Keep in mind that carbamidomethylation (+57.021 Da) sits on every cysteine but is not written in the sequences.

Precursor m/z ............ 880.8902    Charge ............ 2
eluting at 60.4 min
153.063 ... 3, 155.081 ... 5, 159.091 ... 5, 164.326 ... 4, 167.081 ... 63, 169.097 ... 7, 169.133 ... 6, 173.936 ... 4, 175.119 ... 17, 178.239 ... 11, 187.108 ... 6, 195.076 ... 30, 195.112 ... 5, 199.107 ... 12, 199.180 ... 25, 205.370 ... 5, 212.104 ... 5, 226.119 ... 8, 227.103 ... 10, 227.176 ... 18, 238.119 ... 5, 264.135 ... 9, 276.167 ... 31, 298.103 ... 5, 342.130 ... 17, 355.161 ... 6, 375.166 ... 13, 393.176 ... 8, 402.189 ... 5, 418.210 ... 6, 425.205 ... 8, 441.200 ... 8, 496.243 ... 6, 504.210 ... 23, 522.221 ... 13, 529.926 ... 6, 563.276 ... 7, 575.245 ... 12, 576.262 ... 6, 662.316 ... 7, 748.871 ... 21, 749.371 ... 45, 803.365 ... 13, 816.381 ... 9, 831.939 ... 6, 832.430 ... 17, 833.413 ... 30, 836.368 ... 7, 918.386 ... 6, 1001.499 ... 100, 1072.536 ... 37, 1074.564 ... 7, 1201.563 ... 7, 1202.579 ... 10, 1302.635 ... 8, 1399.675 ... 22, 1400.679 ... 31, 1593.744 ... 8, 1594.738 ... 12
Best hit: PS[+79.9663]PPTEAPAPASNTSTR
Conf.: fairly high
Formula: C70H114N21O30P; Share of listed intensity explained: 50%; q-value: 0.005; Species: Mus musculus; Precursor neutral mass: 1759.766 Da; Specificity: one end was not made by the enzyme; Residues the ladder does not order: P1-S2, T5-E6, P8-A9, P10-S15
Ion assignments: 175.12 -> y1; 276.17 -> y2; 833.41 -> y8; 1001.50 -> y10; 1072.54 -> y11; 1302.64 -> y13; 1399.68 -> y14; 748.87 -> y15(2+); 816.38 -> y8-17; 167.08 -> b2-98; 264.14 -> b3-98; 662.32 -> b7-98; 169.10 -> internal AP; 195.11 -> internal PP; 199.11 -> internal PT; 425.21 -> internal PPTE; 496.24 -> internal PPTEA; 1400.68 -> y14 iso1

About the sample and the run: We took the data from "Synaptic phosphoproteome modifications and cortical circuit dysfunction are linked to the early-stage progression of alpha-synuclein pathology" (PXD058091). Sampled organism(s): Mus musculus. Experimental condition: strain: C57; material: sensorimotor cortex homogenate; treatment: alpha-synuclein preformed fibrils; time: 3 months post-injection; extract: phosphopeptide enrichment (PolyMAC). Peptides were generated by digestion with trypsin. Acquisition: HCD on Orbitrap Fusion Lumos.